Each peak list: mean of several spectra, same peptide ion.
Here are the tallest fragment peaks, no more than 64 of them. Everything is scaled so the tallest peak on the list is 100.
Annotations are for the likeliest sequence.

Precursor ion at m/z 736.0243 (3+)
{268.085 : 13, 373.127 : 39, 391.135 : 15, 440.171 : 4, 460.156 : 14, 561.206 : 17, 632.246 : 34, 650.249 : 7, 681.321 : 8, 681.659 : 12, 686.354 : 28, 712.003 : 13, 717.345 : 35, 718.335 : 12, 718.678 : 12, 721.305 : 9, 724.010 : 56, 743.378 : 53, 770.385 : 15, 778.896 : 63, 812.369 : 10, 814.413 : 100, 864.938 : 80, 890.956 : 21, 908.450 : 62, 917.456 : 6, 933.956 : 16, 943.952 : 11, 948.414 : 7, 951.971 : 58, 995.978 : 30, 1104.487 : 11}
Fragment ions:
m/z 686.354: y12²⁺
m/z 743.378: y13²⁺ +N
m/z 778.896: y14²⁺ +A
m/z 814.413: y15²⁺ +A
m/z 864.938: y16²⁺ +T
m/z 908.450: y17²⁺ +S
m/z 951.971: y18²⁺ +S
m/z 391.135: b4
m/z 650.249: b7 +STA
m/z 948.414: b10 +ANI
m/z 770.385: y14-NH3²⁺
m/z 373.127: b4-H2O
m/z 460.156: b5-H2O
m/z 561.206: b6-H2O
m/z 632.246: b7-H2O
Call: (+42.01)-SSSSSTAANISERPISPDTTR 90%
Calculated monoisotopic mass: 2205.0509 Da
Intensity explained: 68%

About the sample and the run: Species of origin: Zea mays. Fragment ions were generated by CID.